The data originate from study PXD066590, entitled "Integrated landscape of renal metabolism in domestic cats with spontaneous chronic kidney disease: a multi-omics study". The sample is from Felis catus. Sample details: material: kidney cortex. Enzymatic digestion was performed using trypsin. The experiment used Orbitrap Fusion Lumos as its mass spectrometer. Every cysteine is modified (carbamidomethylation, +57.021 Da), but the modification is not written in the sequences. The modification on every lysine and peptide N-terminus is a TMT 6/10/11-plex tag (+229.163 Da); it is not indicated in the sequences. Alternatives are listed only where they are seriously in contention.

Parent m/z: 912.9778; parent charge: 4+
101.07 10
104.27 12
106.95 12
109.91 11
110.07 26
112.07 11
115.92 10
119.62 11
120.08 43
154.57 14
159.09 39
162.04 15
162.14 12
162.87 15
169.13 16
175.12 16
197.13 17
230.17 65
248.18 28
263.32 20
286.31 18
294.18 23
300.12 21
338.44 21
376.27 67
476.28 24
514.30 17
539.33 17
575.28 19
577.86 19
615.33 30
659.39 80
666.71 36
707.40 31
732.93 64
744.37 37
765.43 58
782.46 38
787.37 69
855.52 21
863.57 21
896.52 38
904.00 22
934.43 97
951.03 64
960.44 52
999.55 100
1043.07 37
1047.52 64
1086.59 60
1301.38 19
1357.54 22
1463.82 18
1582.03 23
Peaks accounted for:
y1: 175.12
y4: 476.28
y16²⁺: 951.03
y17²⁺: 999.55
y17³⁺: 666.71
y18²⁺: 1043.07
y19²⁺: 1086.59
b3: 575.28
b5: 787.37
b6: 934.43
b7: 1047.52
immonium F: 120.08
cleaved tag: 230.17
What it could be:
1. SEEPDFITESISSPPISSGTVDKPVDLSTR (probable)
Modified residues: only the fixed ones
Molecular formula: C153[13C]8H260N36[15N]2O57
Theoretical neutral mass: 3647.8824 Da
Precursor mass error: -0.1 ppm
Bond coverage: 10 of 29
Protein match: RAN binding protein 2 (RANBP2, A0ABI7W1R7)
Organism: Felis catus
Stretches of unproven order: S1-E3, P4-D5, T8-I11, P15-D26, L27-T29